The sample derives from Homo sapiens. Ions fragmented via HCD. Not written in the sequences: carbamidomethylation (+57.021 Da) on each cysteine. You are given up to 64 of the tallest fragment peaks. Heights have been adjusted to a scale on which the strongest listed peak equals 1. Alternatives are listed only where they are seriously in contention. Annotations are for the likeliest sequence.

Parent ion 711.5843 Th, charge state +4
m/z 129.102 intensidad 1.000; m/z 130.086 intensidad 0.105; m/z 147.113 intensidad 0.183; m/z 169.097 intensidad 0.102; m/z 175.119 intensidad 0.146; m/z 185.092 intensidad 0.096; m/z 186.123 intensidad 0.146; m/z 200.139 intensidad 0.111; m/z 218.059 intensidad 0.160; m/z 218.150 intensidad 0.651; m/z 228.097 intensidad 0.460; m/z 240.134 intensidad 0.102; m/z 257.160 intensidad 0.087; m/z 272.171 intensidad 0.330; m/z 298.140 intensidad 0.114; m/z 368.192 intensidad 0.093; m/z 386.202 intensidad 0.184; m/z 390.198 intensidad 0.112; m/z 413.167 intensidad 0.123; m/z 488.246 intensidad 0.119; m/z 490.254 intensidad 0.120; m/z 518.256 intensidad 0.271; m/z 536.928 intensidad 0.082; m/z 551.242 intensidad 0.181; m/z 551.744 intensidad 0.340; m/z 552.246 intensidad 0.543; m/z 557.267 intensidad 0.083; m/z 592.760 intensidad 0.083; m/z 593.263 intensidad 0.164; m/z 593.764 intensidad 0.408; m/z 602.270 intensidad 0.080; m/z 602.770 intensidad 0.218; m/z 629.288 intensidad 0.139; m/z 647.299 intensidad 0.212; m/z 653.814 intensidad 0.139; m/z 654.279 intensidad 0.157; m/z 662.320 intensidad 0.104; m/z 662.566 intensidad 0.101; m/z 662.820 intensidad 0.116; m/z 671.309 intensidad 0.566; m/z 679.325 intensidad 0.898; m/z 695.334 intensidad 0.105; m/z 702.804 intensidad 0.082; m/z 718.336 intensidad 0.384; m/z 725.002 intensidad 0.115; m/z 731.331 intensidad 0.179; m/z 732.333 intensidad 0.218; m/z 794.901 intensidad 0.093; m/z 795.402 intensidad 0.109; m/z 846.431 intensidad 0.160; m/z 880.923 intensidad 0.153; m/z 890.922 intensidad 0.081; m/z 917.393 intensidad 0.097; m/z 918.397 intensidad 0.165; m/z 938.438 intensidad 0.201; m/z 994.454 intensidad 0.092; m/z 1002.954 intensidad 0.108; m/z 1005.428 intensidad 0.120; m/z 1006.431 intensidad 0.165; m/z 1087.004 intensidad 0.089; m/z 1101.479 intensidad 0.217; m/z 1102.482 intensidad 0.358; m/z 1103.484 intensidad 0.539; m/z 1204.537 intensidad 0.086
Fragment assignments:
y_1	147.11
y_2	218.15
y_4	390.20
y_6	518.26
y_7	647.30
y_8	718.34
y_9	846.43
y_14++	695.33
y_16++	794.90
y_18++	880.92
y_19++	938.44
y_20++	1002.95
y_22++	1087.00
y_22+++	725.00
b_3	257.16
b_4	386.20
b_6	557.27
b_7	671.31
y_1-H2O	129.10
y_1-NH3	130.09
y_2-H2O	200.14
y_7-H2O	629.29
b_3-NH3	240.13
b_4-H2O	368.19
b_4-NH3++	185.09
b_7-NH3	654.28
internal PAE	298.14
internal PAEN[+0.9840]	413.17
y_16++ M+1	795.40
Peptide call: AGKEGNNPAEN[+0.9840]GDAKTDQAQKAEGAGDAK [near certain, 99%]
PTMs: deamidation on N11
Molecular formula: C113H183N37O49
Calculated monoisotopic mass: 2842.2965 Da
Mass error: +4.1 ppm
Share of listed intensity explained: 44%
From protein: Non-histone chromosomal protein HMG-17 (HMGN2, P05204)
Location: 62-90
Observed mass: 2842.308 Da
Order not shown by the fragments: A1-K3, G5-N6, P8-A9, G12-D13, A14-K15, T16-Q20, G24-A25, G26-D27